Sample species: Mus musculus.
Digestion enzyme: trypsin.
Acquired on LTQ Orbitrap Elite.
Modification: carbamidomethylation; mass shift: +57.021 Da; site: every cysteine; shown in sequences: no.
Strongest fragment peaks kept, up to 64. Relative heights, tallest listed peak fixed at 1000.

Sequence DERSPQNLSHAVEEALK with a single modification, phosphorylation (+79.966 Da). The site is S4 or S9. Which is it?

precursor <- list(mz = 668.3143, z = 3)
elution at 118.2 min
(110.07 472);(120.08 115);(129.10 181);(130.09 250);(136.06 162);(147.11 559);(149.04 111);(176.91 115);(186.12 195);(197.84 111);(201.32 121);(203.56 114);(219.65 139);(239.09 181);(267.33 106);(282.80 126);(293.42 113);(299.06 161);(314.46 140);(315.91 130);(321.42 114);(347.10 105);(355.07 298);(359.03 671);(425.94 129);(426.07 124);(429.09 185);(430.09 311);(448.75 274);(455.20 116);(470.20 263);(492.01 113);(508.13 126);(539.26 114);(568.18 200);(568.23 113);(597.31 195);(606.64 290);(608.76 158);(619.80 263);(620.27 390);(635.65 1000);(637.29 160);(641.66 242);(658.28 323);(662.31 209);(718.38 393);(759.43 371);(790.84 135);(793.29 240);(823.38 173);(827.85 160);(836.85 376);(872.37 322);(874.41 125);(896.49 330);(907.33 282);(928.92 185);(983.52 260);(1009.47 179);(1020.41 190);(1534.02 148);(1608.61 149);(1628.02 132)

The answer is S4, corresponding to DERS(+79.97)PQNLSHAVEEALK. Supporting ion data: y13++ at 718.38, b7 at 907.33 and y9 at 983.52. Fit: S4, not S9.

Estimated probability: 99%
Ions assigned:
Imm-H 110.07
y1-H2O 129.10
y1-NH3 130.09
y1 147.11
y8++ 448.75
b4-H3PO4 470.20
b4 568.18
y11-NH3++ 597.31
prec-H3PO4+++ 635.65
b11++ 658.28
prec-H2O+++ 662.31
y13++ 718.38
y7 759.43
b6 793.29
b15-H3PO4++ 823.38
b14-H2O++ 827.85
b14++ 836.85
b15++ 872.37
y8 896.49
b7 907.33
b16++ 928.92
y9 983.52
b9-H3PO4 1009.47
b8 1020.41